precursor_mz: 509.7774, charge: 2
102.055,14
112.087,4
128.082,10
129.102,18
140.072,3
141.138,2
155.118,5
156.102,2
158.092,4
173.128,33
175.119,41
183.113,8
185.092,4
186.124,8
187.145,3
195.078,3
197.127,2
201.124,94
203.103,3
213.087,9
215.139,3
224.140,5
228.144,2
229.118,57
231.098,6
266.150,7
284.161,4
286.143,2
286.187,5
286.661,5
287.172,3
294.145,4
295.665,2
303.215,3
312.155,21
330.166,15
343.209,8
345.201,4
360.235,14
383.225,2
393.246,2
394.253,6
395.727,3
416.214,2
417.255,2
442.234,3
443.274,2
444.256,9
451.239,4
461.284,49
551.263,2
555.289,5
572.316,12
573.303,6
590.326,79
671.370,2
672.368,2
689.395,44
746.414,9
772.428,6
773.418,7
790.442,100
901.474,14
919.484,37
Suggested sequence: VETVETGKR, fairly confident, 90%
Mods: none
Calculated mass: 1017.5455 Da
Precursor mass error: -5.1 ppm
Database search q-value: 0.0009
Precursor neutral mass: 1017.540 Da
Cleavage: one end was not made by the enzyme
Assignments:
y7 790.442
a2 201.124
y5 590.326
b2 229.118
y4 461.284
y6 689.395
y1 175.119
y8 919.484
b3-H2O 312.155
b3 330.166
y3 360.235
imm. E 102.055
y8-H2O 901.474
y5-H2O 572.316
int(ET-H2O) 213.087
y4-NH3 444.256
y3-NH3 343.209
int(GK) 186.124
y7-NH3 773.418
y5-NH3 573.303
y7-H2O 772.428
int(ET) 231.098
y5-H2O++ 286.661
y2-NH3 286.187
y1-NH3 158.092
y8-H2O++ 451.239
y6++ 345.201
imm. R-NH3 112.087
int(ET-CO) 203.103
int(TGK) 287.172
y7++ 395.727
y2 303.215
y6-NH3 672.368
y5++ 295.665
int(ETGK) 416.214
y4-H2O 443.274

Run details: The sample was prepared from Haloferax volcanii. Recorded for this sample: material: cytoplasmic extract, nickel affinity eluate; extract: His6-tag co-affinity isolation, tryptic digest. Protease for the digest: trypsin. Acquisition: HCD on LTQ Orbitrap Velos.